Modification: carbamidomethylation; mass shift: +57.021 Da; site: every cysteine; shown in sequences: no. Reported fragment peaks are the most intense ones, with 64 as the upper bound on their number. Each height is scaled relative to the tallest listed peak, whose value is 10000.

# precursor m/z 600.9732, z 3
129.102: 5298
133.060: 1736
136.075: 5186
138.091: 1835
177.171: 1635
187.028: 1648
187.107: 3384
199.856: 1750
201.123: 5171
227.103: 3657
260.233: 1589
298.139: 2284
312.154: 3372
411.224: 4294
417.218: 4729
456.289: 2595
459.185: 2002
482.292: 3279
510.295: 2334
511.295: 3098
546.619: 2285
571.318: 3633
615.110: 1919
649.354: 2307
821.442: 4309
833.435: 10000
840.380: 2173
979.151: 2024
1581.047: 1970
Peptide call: VPEALPVDM(+15.99)PSSTVQSK
Confidence: 90%
Mods: oxidation on M9
Elemental formula: C77H129N19O28S
Theoretical neutral mass: 1799.8975 Da
Matched intensity: 43%
Neutral mass: 1799.898 Da
Annotation:
  129.102 y(1)-H2O
  298.139 int(PEA)
  312.154 int(PVD)
  411.224 int(PEAL)
  417.218 y(8)²⁺
  510.295 b(5)
  649.354 y(6)
  821.442 b(8)
  833.435 y(8)

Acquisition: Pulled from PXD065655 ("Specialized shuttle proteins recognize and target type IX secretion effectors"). organism=Flavobacterium johnsoniae. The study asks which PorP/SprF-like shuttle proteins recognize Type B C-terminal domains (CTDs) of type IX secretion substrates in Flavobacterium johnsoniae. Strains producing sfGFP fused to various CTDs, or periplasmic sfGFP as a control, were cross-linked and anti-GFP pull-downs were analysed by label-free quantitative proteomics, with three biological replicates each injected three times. Experimental condition: strain: CJ1827 (streptomycin-resistant derivative of ATCC 17061); material: cell lysate; medium: Casitone Yeast Extract (CYE); extract: anti-GFP co-immunoprecipitation after DSSO cross-linking. Digest: trypsin. Instrument: Q Exactive Plus. Where isotope peaks gave a fragment's charge, it was converted to its singly charged m/z.